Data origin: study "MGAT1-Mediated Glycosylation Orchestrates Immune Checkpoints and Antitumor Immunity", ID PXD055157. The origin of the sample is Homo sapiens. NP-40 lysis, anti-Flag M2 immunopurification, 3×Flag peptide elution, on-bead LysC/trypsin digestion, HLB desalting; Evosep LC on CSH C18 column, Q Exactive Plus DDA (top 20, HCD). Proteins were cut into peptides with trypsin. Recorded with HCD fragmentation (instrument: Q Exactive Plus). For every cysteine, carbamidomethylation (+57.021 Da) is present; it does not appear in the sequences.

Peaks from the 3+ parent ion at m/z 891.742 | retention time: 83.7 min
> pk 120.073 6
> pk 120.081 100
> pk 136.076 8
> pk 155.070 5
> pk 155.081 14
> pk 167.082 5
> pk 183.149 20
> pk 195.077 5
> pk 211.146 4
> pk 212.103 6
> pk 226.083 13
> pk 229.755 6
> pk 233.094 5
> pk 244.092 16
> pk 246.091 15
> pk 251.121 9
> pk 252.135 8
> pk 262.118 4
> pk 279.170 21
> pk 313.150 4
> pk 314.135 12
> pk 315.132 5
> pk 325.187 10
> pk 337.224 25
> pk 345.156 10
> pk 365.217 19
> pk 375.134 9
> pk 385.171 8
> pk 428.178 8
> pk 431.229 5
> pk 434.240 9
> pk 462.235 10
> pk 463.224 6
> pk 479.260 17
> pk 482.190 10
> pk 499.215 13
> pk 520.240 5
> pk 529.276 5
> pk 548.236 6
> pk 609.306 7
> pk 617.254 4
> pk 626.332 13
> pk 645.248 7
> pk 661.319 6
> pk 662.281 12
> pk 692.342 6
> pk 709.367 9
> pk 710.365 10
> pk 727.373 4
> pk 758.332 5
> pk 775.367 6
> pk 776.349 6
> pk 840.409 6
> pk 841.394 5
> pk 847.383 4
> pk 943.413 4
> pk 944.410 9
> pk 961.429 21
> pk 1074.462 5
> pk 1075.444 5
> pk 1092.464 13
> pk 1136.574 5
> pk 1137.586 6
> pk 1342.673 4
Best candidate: NPTDAYLDAMMNEAPGPINFTMFL
Estimated confidence: 90%
Next best: none
Cleavages seen: 10 of 23 | Protein: Myosin regulatory light chain 12B (MYL12B, O14950) | Residues: 64-87 | Measured neutral mass: 2672.204 Da | Order not fixed by the main ion series: N1-P2, D8-A9, M11-A14, P15-M22, F23-L24
Matched peaks: imm F 120.081; imm Y 136.076; int. PG 155.081; int. PI-CO 183.149; b2-NH3 195.077; int. PI 211.146; b2 212.103; int. NE-H2O 226.083; int. TM 233.094; int. NE 244.092; int. MN 246.091; int. PGP 252.135; int. NF 262.118; y2 279.170; b3 313.150; int. PTD 314.135; int. NEA 315.132; int. PIN 325.187; int. PGPI 365.217; int. MNE 375.134; int. PTDA 385.171; b4 428.178; int. PGPIN 479.260; b5-NH3 482.190; b5 499.215; int. PTDAY 548.236; int. PGPINF 626.332; b6-NH3 645.248; int. PTDAYL 661.319; b6 662.281; b7-NH3 758.332; b7 775.367; b9-H2O 943.413; b9-NH3 944.410; b9 961.429; b10-H2O 1074.462; b10-NH3 1075.444; b10 1092.464; y10 1136.574; y10 13C 1137.586